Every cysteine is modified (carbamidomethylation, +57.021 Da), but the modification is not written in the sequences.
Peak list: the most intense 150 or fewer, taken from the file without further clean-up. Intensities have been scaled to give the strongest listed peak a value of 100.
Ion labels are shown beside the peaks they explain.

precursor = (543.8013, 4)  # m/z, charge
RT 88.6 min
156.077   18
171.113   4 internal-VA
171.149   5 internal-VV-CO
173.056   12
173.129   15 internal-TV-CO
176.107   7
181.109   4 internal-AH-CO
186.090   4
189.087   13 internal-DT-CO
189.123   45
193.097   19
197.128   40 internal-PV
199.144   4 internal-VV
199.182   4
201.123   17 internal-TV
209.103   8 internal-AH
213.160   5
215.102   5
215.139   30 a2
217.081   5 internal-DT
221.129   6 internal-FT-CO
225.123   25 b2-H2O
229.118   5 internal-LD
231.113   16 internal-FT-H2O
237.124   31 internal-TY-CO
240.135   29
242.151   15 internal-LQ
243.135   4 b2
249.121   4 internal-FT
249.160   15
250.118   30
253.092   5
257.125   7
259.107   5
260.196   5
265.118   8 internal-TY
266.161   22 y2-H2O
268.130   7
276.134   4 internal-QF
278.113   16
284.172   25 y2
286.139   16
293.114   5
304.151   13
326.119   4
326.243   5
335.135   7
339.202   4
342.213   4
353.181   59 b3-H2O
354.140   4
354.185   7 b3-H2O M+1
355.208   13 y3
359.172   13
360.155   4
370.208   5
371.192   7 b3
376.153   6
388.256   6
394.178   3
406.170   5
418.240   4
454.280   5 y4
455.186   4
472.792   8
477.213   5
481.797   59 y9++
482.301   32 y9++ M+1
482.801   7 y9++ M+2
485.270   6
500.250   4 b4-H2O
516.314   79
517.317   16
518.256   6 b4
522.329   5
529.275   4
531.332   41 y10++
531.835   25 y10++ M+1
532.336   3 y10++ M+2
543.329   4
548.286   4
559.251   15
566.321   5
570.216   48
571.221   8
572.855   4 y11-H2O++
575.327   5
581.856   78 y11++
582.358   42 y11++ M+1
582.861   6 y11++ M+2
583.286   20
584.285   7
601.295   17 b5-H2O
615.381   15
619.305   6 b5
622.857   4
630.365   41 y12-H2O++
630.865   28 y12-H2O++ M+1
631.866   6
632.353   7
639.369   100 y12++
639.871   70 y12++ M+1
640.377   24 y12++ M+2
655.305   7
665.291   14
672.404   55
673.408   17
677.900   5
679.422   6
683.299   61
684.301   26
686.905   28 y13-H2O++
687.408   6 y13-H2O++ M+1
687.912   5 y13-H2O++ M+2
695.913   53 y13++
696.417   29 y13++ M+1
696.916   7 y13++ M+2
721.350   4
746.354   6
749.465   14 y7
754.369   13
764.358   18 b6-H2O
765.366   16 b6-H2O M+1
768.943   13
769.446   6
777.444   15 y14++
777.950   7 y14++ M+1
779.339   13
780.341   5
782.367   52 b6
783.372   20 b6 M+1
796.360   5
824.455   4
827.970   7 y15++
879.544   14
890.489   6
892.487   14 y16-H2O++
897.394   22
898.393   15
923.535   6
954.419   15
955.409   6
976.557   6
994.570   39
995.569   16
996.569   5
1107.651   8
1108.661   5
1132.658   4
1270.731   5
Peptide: ELQFTYLDTVGRPVVVAHK
Reliability: 0.99
Competing matches: none
Modified residues: none | Molecular formula: C100H158N26O28 | Calculated monoisotopic mass: 2171.1739 Da | Precursor error: +1.0 ppm | Bonds covered: 13 of 18 | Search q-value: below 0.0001 | Taxon: Nematostella vectensis | Order not shown by the fragments: E1-L2, G11-R12, P13-V15, H18-K19

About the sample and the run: Origin (species): Nematostella vectensis. The digesting enzyme was trypsin. The measurements used Q Exactive as the mass spectrometer and HCD for fragmentation.